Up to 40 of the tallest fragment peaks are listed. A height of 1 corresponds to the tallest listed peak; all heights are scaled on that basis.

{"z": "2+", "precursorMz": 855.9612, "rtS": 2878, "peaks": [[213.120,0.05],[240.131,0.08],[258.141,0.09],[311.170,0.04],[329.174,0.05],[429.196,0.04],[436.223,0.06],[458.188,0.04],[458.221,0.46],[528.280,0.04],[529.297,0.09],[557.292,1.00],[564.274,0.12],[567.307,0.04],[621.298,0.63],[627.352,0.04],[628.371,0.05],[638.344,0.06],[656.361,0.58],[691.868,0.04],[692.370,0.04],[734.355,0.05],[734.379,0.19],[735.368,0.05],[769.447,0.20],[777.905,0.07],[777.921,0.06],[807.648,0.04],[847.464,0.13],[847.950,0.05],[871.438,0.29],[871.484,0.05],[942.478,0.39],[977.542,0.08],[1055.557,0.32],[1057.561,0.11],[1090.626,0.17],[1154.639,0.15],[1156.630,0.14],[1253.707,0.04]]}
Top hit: (cam)-VTAEVVLAHLGGGSTSR [strong]
Modifications: carbamidomethylation on the N-terminus
Precursor error: +1.1 ppm
Explained intensity: 85%
Bonds covered: 11 of 16
Source protein: Dolichyl-diphosphooligosaccharide--protein glycosyltransferase subunit 1 (RPN1, P04843)
Location: 49-65
Organism: Homo sapiens
Peak annotations: 564.27 y6; 621.30 y7 +G; 734.38 y8 +L; 871.44 y9 +H; 436.22 y9++; 942.48 y10 +A; 1055.56 y11 +L; 528.28 y11++; 1154.64 y12 +V; 1253.71 y13 +V; 627.35 y13++; 691.87 y14++ +E; 777.92 y16++ +TA; 258.14 b2 +(cam)-VT; 458.22 b4 +AE; 557.29 b5 +V; 656.36 b6 +V; 769.45 b7 +L; 977.54 b9 +AH; 1090.63 b10 +L; 240.13 b2-H2O; 311.17 b3-H2O; 638.34 b6-H2O; 529.30 a5; 692.37 y14++ iso1

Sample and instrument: Origin (species): Homo sapiens. Sample details: strain: FreeStyle 293-F; material: cells; treatment: GIP (1-42); dose: 1 µM; time: 10 min. The digesting enzyme was trypsin.